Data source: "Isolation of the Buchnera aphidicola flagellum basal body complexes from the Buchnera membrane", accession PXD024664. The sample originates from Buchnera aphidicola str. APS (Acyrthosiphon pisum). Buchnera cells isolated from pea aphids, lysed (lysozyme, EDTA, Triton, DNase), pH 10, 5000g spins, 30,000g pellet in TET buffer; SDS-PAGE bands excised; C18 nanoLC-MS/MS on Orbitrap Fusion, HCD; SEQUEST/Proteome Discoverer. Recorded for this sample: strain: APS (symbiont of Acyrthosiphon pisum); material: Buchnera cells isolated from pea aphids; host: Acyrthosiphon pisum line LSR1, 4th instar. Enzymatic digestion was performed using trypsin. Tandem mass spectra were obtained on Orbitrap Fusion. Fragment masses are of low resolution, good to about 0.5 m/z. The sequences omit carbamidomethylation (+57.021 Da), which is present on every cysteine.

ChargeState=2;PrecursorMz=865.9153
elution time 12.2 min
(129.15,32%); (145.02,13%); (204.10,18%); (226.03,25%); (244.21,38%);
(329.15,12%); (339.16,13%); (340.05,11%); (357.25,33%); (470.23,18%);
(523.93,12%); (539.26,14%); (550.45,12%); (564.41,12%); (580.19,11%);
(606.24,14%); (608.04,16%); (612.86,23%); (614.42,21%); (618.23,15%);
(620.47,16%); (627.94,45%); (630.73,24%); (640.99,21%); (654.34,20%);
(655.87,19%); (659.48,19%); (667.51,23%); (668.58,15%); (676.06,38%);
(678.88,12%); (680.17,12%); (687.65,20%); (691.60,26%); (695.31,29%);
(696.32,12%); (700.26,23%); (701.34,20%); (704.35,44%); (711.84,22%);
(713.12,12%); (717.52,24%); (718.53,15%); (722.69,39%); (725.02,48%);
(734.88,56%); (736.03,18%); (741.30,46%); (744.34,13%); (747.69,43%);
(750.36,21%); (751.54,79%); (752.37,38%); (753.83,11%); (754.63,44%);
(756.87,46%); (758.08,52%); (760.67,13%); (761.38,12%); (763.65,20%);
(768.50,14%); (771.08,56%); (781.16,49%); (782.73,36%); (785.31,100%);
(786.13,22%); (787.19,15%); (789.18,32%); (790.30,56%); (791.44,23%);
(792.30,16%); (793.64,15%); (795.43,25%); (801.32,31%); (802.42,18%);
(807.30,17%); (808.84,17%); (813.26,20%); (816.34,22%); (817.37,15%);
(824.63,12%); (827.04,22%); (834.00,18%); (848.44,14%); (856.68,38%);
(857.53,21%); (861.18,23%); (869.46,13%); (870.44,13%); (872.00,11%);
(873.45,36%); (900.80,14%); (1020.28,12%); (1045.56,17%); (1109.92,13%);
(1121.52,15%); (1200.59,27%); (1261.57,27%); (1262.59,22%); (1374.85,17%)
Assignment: DKIISEDNEHTSQSK [near certain]
Modifications: none
Error: +2.4 ppm
Bond coverage: 7 of 14
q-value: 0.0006
Protein match: Ribosome-recycling factor (frr, P57328)
Observed mass: 1729.816 Da
Residues whose order the peaks leave open: D1-K2, S5-E6, E9-H10, T11-K15
Annotated peaks: y1-H2O+ 129.15; b2-H2O+ 226.03; b2+ 244.21; a3+ 329.15; b3-H2O+ 339.16; b3+ 357.25; b4+ 470.23; b5-H2O+ 539.26; y5+ 550.45; y13++ 744.34; b7+ 801.32; b7+ isotope 802.42; y7+ 816.34; y7+ isotope 817.37; p-H2O++ 856.68; y9+ 1045.56; y11+ 1261.57; y11+ isotope 1262.59